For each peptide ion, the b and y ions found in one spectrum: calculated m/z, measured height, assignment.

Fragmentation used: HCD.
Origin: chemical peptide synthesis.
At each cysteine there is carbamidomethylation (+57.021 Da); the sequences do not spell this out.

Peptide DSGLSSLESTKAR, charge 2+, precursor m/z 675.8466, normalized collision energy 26
  175.119 : 60 [y1]
  203.066 : 40 [b2]
  246.156 : 80 [y2]
  260.088 : 270 [b3]
  373.172 : 210 [b4]
  374.251 : 40 [y3]
  446.248 : 50 [y8 2+]
  460.204 : 150 [b5]
  475.299 : 40 [y4]
  489.764 : 300 [y9 2+]
  546.306 : 130 [y10 2+]
  562.331 : 220 [y5]
  574.817 : 330 [y11 2+]
  618.333 : 460 [y12 2+]
  660.320 : 40 [b7]
  691.373 : 440 [y6]
  789.362 : 20 [b8]
  804.457 : 240 [y7]
  891.489 : 500 [y8]
  978.521 : 1000 [y9]
  1148.627 : 40 [y11]
  1176.574 : 50 [b12]

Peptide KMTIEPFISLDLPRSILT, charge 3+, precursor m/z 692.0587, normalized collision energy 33
  120.066 : 410 [y1]
  233.150 : 150 [y2]
  260.143 : 40 [b2]
  343.713 : 20 [y6 2+]
  350.689 : 70 [b6 2+]
  361.190 : 60 [b3]
  424.223 : 40 [b7 2+]
  474.274 : 140 [b4]
  480.765 : 20 [b8 2+]
  524.281 : 50 [b9 2+]
  589.367 : 30 [y5]
  603.317 : 550 [b5]
  686.420 : 1000 [y6]
  700.370 : 120 [b6]
  799.504 : 380 [y7]
  821.455 : 20 [b14 2+]
  847.438 : 780 [b7]
  864.971 : 130 [b15 2+]
  908.017 : 120 [y16 2+]
  914.531 : 650 [y8]
  921.513 : 180 [b16 2+]
  960.522 : 280 [b8]
  978.055 : 100 [b17 2+]
  1027.615 : 140 [y9]
  1047.554 : 160 [b9]
  1114.647 : 330 [y10]
  1227.731 : 50 [y11]
  1275.665 : 140 [b11]

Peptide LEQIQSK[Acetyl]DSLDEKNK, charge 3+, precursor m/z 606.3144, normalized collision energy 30
  147.113 : 370 [y1]
  243.134 : 1000 [b2]
  261.156 : 370 [y2]
  371.193 : 750 [b3]
  389.251 : 100 [y3]
  417.222 : 280 [y7 2+]
  484.277 : 130 [b4]
  518.293 : 550 [y4]
  559.788 : 230 [y9 2+]
  603.304 : 930 [y10 2+]
  633.320 : 550 [y5]
  667.333 : 800 [y11 2+]
  723.875 : 830 [y12 2+]
  778.894 : 580 [b13 2+]
  787.905 : 970 [y13 2+]
  833.436 : 500 [y7]
  852.426 : 550 [y14 2+]
  948.463 : 630 [y8]
  1118.569 : 90 [y9]
  1205.601 : 520 [y10]
  1333.659 : 100 [y11]

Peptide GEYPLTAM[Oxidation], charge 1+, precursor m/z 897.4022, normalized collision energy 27
  166.053 : 150 [y1]
  237.090 : 50 [y2]
  338.138 : 210 [y3]
  350.135 : 80 [b3]
  447.187 : 110 [b4]
  548.275 : 1000 [y5]
  560.271 : 40 [b5]
  661.319 : 160 [b6]
  711.338 : 200 [y6]
  732.356 : 120 [b7]

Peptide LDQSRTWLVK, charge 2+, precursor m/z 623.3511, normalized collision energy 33
  147.113 : 802 [y1]
  229.118 : 88 [b2]
  246.181 : 428 [y2]
  351.182 : 22 [b6 2+]
  357.177 : 22 [b3]
  359.265 : 77 [y3]
  444.222 : 143 [b7 2+]
  509.296 : 286 [y8 2+]
  545.345 : 22 [y4]
  566.809 : 110 [y9 2+]
  600.310 : 121 [b5]
  701.358 : 154 [b6]
  887.437 : 626 [b7]
  889.525 : 110 [y7]
  1000.521 : 1000 [b8]
  1017.584 : 110 [y8]
  1099.589 : 363 [b9]
  1132.611 : 99 [y9]

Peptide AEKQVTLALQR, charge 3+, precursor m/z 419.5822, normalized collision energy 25
  175.119 : 50 [y1]
  201.087 : 60 [b2]
  208.634 : 50 [y3 2+]
  244.153 : 40 [y4 2+]
  278.658 : 10 [b5 2+]
  300.695 : 60 [y5 2+]
  303.178 : 200 [y2]
  329.182 : 190 [b3]
  385.724 : 20 [b7 2+]
  416.262 : 480 [y3]
  457.241 : 10 [b4]
  487.299 : 1000 [y4]
  528.830 : 90 [y9 2+]
  556.309 : 110 [b5]
  600.383 : 520 [y5]
  657.357 : 180 [b6]
  701.430 : 110 [y6]
  770.441 : 60 [b7]
  841.478 : 50 [b8]
  928.557 : 10 [y8]

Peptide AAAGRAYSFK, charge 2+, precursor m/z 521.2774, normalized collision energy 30
  136.074 : 160 [Imm-Y]
  143.081 : 320 [b2]
  147.113 : 1000 [y1]
  214.119 : 90 [b3]
  294.181 : 290 [y2]
  381.213 : 140 [y3]
  450.240 : 360 [y8 2+]
  485.759 : 380 [y9 2+]
  661.342 : 210 [b7]
  748.374 : 480 [b8]
  828.436 : 120 [y7]
  895.442 : 740 [b9]
  899.473 : 290 [y8]